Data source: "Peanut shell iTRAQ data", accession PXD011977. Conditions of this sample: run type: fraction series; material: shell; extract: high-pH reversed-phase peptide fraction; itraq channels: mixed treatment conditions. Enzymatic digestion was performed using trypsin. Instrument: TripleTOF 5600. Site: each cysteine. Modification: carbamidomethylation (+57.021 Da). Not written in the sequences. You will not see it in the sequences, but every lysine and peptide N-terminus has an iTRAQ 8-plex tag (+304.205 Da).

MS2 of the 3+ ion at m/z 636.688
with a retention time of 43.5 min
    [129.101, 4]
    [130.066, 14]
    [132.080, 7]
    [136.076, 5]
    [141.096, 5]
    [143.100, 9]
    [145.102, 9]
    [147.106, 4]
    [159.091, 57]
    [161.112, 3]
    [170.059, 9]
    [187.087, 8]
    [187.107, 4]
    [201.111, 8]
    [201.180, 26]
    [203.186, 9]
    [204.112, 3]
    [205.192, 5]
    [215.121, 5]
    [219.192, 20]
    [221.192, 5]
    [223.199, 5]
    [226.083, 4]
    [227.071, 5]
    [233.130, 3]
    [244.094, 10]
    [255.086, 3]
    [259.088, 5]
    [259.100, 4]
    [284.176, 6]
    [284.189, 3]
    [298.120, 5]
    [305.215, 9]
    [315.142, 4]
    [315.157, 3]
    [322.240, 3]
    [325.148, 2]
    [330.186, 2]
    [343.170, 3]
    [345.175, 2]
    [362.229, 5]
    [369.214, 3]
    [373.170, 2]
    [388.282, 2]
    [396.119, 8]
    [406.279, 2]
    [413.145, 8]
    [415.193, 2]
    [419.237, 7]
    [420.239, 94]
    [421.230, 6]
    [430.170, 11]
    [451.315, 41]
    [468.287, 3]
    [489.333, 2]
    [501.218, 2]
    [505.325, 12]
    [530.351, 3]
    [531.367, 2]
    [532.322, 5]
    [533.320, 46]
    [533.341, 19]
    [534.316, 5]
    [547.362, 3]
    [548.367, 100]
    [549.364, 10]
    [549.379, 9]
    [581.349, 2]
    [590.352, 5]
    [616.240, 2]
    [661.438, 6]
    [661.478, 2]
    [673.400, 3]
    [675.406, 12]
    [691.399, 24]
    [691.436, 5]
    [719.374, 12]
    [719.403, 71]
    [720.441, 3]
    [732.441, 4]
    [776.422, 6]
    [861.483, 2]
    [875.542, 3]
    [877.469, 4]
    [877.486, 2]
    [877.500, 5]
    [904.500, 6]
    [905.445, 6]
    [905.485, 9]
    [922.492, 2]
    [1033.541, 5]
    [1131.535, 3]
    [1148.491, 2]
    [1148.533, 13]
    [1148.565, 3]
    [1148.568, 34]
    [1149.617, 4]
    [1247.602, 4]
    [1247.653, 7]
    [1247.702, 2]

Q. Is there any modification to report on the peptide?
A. Nope.

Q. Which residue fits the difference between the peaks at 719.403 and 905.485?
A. For a gap of 186.082, the match is tryptophan (W), with residue mass 186.079.

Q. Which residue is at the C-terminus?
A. Lysine, written K.

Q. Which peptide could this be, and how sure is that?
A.
1. DIWWQDVIPK 0.99

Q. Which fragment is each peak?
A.
  159.091 immonium W
  244.094 internal QD
  305.215 cleaved tag
  420.239 b1
  430.170 internal WQD
  451.315 y1
  505.325 a2
  533.320 b2
  548.367 y2
  691.399 a3
  719.403 b3
  875.542 y5
  877.486 a4
  905.485 b4
  1033.541 b5
  1131.535 b6-NH3
  1148.568 b6
  1247.653 b7

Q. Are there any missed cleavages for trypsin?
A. There are none.

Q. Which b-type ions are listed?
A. b1, b2, b3, b4, b5, b6 and b7.